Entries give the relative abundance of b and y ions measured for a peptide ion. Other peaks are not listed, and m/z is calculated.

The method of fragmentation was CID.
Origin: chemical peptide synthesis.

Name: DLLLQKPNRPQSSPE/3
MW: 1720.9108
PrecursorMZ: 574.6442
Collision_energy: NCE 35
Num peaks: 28
229.118 13 b2+
245.113 24 y2+
332.145 2 y3+
342.202 15 b3+
356.224 1 b6++
400.698 1 y7++
419.177 1 y4+
455.286 7 b4+
506.246 2 y9++
539.822 3 b9++
547.236 1 y5+
583.345 2 b5+
588.348 1 b10++
634.323 17 y11++
644.289 1 y6+
652.378 3 b11++
690.865 45 y12++
695.894 5 b12++
711.440 1 b6+
739.410 76 b13++
747.407 100 y13++
787.936 4 b14++
800.390 1 y7+
808.493 1 b7+
914.433 1 y8+
922.536 1 b8+
1011.485 1 y9+
1078.637 1 b9+

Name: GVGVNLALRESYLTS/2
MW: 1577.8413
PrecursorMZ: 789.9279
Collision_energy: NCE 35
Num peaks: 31
313.187 1 b4+
320.182 4 y3+
427.230 1 b5+
428.214 1 y7++
483.245 6 y4+
505.293 1 b10++
520.275 1 y9++
540.314 4 b6+
548.809 2 b11++
570.277 3 y5+
611.351 3 b7+
630.341 12 b12++
683.372 3 y12++
686.883 56 b13++
699.320 4 y6+
711.883 2 y13++
724.435 10 b8+
737.407 100 b14++
761.417 27 y14++
855.421 15 y7+
880.536 12 b9+
968.505 10 y8+
1009.579 11 b10+
1039.542 10 y9+
1096.611 27 b11+
1152.626 3 y10+
1259.674 35 b12+
1266.669 6 y11+
1365.737 1 y12+
1372.758 21 b13+
1422.759 1 y13+

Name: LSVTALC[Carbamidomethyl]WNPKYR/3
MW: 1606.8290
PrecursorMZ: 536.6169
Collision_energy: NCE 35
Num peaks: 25
175.119 1 y1+
201.123 9 b2+
282.169 9 y4++
300.192 1 b3+
338.182 1 y2+
339.190 4 y5++
401.239 5 b4+
432.230 2 y6++
466.277 1 y3+
472.277 4 b5+
512.245 12 y7++
563.330 1 y4+
568.787 35 y8++
585.361 3 b6+
604.306 35 y9++
654.830 80 y10++
677.373 1 y5+
704.364 100 y11++
717.366 1 b12++
745.391 1 b7+
747.880 35 y12++
863.452 1 y6+
931.471 1 b8+
1023.483 1 y7+
1045.514 1 b9+

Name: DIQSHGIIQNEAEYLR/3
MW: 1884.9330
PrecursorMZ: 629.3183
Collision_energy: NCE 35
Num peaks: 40
226.137 1 y3++
229.118 2 b2+
288.203 6 y2+
290.658 1 y4++
291.138 1 b5++
326.177 1 y5++
357.177 1 b3+
376.190 4 b7++
390.698 1 y6++
432.732 13 b8++
444.209 1 b4+
447.719 7 y7++
451.266 24 y3+
496.762 20 b9++
511.749 27 y8++
553.783 17 b10++
568.291 100 y9++
580.309 35 y4+
581.268 9 b5+
618.304 71 b11++
638.289 1 b6+
651.346 76 y5+
653.823 25 b12++
718.344 22 b13++
721.873 2 y12++
751.373 75 b7+
765.389 7 y13++
780.389 14 y6+
799.876 14 b14++
829.418 21 y14++
856.418 19 b15++
864.457 30 b8+
894.432 29 y7+
992.516 11 b9+
1022.490 8 y8+
1106.559 1 b10+
1135.574 3 y9+
1235.601 1 b11+
1305.680 1 y11+
1306.639 1 b12+